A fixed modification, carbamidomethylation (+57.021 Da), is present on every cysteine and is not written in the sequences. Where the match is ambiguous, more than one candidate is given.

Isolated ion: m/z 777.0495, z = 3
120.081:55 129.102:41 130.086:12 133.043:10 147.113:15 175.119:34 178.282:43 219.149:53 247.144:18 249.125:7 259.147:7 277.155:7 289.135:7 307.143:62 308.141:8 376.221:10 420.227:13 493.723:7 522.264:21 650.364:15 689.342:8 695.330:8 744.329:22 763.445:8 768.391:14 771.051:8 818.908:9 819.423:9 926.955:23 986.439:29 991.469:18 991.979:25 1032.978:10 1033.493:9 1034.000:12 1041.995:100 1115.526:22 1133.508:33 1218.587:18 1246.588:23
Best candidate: VFTESEERTASAEEIKAFER [0.90]
Modifications: none | Theoretical neutral mass: 2328.1234 Da | Error: +1.4 ppm | Intensity explained: 56% | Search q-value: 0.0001 | Species: Mus musculus
Ions assigned:
y1: 175.12
y4: 522.26
y5: 650.36
y6: 763.45
y14^2+: 818.91
y16^2+: 926.96
y17^2+: 991.47
y18^2+: 1042.00
y19^2+: 1115.53
b2: 247.14
y18-18^2+: 1032.98
y18-17^2+: 1033.49
b10-17: 1133.51
a2: 219.15
prec-18^3+: 771.05
int. FT: 249.13
Imm-F: 120.08
y17^2+ isotope: 991.98
y18-17^2+ isotope: 1034.00

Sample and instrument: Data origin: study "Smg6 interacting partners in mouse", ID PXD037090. Source species: Mus musculus. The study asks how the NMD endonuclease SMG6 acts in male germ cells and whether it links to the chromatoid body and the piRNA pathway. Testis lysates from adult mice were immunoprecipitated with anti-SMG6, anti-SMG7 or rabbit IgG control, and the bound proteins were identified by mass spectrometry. Experimental condition: material: chromatoid body from testis; genotype: Smg6 germ-cell conditional knockout (Ngn3-Cre); extract: DDX4 immunoprecipitation (chromatoid body isolation). The protease here was trypsin. For these measurements the instrument was LTQ Orbitrap Elite and fragmentation was done by HCD.